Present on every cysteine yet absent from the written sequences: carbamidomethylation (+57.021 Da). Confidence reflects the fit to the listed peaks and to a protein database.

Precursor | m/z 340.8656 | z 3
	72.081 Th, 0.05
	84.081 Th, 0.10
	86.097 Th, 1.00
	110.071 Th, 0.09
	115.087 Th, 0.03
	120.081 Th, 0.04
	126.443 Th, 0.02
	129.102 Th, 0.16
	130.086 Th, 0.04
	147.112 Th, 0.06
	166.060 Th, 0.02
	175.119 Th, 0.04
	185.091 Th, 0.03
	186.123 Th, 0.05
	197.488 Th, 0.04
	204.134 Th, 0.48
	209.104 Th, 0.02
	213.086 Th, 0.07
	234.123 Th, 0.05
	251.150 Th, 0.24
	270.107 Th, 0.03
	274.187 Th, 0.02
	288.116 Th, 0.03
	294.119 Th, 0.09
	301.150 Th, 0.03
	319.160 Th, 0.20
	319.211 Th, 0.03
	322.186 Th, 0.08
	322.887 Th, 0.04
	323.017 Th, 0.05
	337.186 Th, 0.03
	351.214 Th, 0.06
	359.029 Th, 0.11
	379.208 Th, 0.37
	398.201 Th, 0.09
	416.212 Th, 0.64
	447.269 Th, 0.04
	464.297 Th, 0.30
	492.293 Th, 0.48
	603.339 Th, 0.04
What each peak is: 147.112 [y_1], 204.134 [y_2], 319.160 [y_3], 416.212 [y_4], 251.150 [b_2], 322.186 [b_3], 379.208 [b_4], 492.293 [b_5], 129.102 [y_1-H2O], 130.086 [y_1-NH3], 186.123 [y_2-H2O], 301.150 [y_3-H2O], 398.201 [y_4-H2O], 351.214 [a_4], 464.297 [a_5], 185.091 [int PD-CO], 209.104 [int HA], 213.086 [int PD], 270.107 [int PDG], 84.081 [immonium K-NH3], 86.097 [immonium L/I], 110.071 [immonium H]
First choice: LHAGILPDGK
Certainty: 99%
Not ruled out: none found
Modifications: none | Explained intensity: 86% | Cleavages seen: 8 of 9 | Source protein: CENP-V/GFA domain-containing protein (SMACR_01049, A0A8S8ZWY5) | Measured neutral mass: 1019.575 Da | Residues the ladder does not order: L1-H2

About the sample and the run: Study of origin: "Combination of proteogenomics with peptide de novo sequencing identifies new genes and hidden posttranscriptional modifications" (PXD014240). Source species: Sordaria macrospora. Protease for the digest: trypsin.